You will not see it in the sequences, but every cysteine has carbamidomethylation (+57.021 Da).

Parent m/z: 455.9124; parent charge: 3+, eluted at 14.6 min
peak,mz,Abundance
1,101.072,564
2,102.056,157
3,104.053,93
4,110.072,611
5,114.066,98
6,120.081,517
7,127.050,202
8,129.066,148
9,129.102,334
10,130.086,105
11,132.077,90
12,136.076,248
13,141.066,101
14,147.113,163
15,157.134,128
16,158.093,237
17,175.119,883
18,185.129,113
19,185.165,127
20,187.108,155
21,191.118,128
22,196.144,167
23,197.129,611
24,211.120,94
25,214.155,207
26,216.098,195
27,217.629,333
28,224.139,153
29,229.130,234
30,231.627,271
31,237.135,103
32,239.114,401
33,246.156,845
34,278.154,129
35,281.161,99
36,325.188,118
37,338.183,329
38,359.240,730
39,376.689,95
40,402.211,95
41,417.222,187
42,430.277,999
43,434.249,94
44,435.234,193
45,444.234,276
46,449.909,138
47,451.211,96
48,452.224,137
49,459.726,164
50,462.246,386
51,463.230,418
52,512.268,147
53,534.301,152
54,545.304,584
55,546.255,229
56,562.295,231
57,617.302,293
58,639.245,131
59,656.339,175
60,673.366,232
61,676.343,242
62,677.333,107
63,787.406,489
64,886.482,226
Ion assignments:
175.119 y1
246.156 y2
359.240 y3
430.277 y4
545.304 y5
673.366 y6
787.406 y7
886.482 y8
512.268 y9++
158.093 y1-NH3
229.130 y2-NH3
656.339 y6-NH3
224.139 b2-H2O
325.188 b3-H2O
462.246 b4-H2O
463.230 b4-NH3
231.627 b4-H2O++
562.295 b5-NH3
281.161 b5-H2O++
676.343 b6-NH3
338.183 b6-H2O++
402.211 b7-H2O++
459.726 b8-H2O++
101.072 a1
214.155 a2
449.909 p-H2O+++
157.134 int(AL-CO)
185.129 int(AL)
211.120 int(TH-CO)
237.135 int(HV)
239.114 int(TH)
452.224 int(THVN)
110.072 immonium H
Potential peptides:
  QLTHVNQDALAR (very strong)
Modifications: none | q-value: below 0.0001 | Order not shown by the fragments: Q1-T3

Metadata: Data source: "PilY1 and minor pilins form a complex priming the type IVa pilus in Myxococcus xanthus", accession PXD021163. Organism: Myxococcus xanthus DK 1622. The study asks how PilY1 and four minor pilins contribute to type IVa pilus extension in Myxococcus xanthus. Label-free proteomics was used on whole-cell extracts of cells grown on CTT agar and on pull-downs of tagged PilY1.3 or PilW3 against tagged GFP controls, to find interaction partners within the pilus machine. Conditions of this sample: strain: DK1622 derivative. Protease: trypsin. The measurements were made on Q Exactive.